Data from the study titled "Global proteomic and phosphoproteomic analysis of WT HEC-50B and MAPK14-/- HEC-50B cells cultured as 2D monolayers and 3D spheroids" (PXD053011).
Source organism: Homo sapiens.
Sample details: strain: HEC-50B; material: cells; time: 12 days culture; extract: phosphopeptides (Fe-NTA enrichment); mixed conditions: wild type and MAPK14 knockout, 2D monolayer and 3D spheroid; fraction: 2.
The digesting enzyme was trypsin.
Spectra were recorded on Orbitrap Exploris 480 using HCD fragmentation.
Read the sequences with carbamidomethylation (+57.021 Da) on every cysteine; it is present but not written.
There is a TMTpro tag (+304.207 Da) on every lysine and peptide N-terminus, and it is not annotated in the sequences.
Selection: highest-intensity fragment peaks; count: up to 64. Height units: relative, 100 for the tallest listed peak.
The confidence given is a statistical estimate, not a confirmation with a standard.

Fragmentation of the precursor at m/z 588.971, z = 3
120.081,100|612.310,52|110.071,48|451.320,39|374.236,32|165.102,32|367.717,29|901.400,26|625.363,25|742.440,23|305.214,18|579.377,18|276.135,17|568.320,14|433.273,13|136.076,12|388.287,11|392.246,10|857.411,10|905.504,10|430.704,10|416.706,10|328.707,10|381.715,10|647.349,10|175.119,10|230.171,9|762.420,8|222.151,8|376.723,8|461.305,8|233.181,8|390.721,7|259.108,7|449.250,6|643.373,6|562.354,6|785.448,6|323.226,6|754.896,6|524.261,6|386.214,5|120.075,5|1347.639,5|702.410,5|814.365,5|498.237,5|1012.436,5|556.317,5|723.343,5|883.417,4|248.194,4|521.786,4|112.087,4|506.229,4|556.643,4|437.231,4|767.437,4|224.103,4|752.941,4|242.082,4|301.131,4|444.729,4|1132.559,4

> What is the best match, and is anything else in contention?
S[Phospho]PPGHYYQK
Match confidence: very strong, 99%

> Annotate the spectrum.
imm(H) at 110.071 | y1 at 451.320 | b4-H3PO4 at 625.363 | y3 at 742.440 | cleaved tag at 305.214 | y2 at 579.377 | imm(Y) at 136.076 | y4 at 905.504 | b5(2+) at 430.704 | b5-H3PO4(2+) at 381.715 | y8(2+) at 647.349 | b5-H3PO4 at 762.420 | y2-NH3 at 562.354 | b4 at 723.343 | y5(2+) at 521.786

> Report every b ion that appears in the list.
b4 and b5.